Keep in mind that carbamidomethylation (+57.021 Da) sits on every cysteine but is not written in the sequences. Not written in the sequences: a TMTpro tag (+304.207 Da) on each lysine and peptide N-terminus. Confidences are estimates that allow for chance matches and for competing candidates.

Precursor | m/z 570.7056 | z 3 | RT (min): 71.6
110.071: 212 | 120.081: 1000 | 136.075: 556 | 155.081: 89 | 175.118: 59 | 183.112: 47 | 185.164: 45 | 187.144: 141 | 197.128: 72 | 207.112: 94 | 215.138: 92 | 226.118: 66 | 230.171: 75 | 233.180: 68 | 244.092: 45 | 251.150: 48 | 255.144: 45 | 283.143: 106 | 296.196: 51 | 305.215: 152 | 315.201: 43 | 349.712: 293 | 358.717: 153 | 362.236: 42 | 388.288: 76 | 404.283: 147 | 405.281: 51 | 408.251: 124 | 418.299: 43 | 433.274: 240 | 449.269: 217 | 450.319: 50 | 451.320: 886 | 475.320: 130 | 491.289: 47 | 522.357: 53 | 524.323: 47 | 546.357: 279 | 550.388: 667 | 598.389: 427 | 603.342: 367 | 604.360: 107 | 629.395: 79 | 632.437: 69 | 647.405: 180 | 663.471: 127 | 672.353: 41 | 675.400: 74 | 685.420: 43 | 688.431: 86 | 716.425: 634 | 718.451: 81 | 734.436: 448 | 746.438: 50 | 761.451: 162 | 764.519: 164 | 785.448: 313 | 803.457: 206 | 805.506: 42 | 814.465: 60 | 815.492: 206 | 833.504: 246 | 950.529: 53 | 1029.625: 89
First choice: VAATSVITIVK (prob. 99%)
PTMs: only the fixed ones
Chemical formula: C66[13C]14H142N14[15N]4O21
Error: +0.1 ppm
Share of listed intensity explained: 41%
Organism: Homo sapiens
Fragment annotation: [(305.22, "intact tag"), (404.28, "b1"), (451.32, "y1"), (475.32, "b2"), (546.36, "b3"), (550.39, "y2"), (629.40, "b4-18"), (647.41, "b4"), (663.47, "y3"), (716.43, "b5-18"), (734.44, "b5"), (764.52, "y4"), (805.51, "a6"), (815.49, "b6-18"), (833.50, "b6"), (1029.63, "b8-18")]

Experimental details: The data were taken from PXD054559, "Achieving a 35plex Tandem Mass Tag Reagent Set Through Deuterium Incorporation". The material is from Homo sapiens. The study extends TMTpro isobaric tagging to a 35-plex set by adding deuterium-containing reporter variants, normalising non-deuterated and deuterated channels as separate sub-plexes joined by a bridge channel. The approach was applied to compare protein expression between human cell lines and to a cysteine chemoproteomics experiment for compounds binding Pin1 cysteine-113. The sample: material: cells. The protease here was trypsin. Which fragmentation method? HCD.